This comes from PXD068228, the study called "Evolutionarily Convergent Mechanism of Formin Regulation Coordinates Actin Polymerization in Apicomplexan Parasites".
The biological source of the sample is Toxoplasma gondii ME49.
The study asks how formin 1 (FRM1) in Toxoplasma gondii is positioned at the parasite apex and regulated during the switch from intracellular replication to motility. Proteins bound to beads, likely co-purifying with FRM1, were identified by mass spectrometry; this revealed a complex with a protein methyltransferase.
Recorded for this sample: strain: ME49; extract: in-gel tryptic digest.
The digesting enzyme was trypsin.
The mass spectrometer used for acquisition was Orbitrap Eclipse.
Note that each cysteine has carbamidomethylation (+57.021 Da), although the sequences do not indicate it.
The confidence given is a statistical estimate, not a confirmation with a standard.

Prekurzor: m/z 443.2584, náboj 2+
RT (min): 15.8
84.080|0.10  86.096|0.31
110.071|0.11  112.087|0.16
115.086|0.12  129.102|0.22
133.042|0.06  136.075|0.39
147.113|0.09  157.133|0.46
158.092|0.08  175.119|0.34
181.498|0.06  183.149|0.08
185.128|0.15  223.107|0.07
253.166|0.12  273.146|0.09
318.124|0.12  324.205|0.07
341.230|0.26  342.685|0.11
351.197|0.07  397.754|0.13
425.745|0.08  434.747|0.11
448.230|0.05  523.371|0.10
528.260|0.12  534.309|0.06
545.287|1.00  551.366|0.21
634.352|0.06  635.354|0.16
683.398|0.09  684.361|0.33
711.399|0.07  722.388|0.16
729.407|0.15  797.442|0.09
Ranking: {"ALRPLCR": "firm, 99%"}
Modifications: only the fixed ones
Calculated monoisotopic mass: 884.5014 Da
Backbone bonds with an ion: 5 of 6
Protein match: Transcription factor/nuclear export subunit 2 (TGME49_270930, S8F4P7)
Organism: Toxoplasma gondii
Precursor neutral mass: 884.502 Da
Peaks accounted for: 86.096 is imm. L/I; 112.087 is imm. R-17; 133.042 is imm. C(cam); 157.133 is a2; 158.092 is y1-17; 175.119 is y1; 185.128 is b2; 273.146 is y4(2+); 318.124 is y2-17; 324.205 is b3-17; 341.230 is b3; 342.685 is y5-17(2+); 351.197 is y5(2+); 434.747 is precursor-17(2+); 448.230 is y3; 523.371 is a5; 528.260 is y4-17; 545.287 is y4; 551.366 is b5; 683.398 is a6; 684.361 is y5-17; 711.399 is b6; 797.442 is y6-17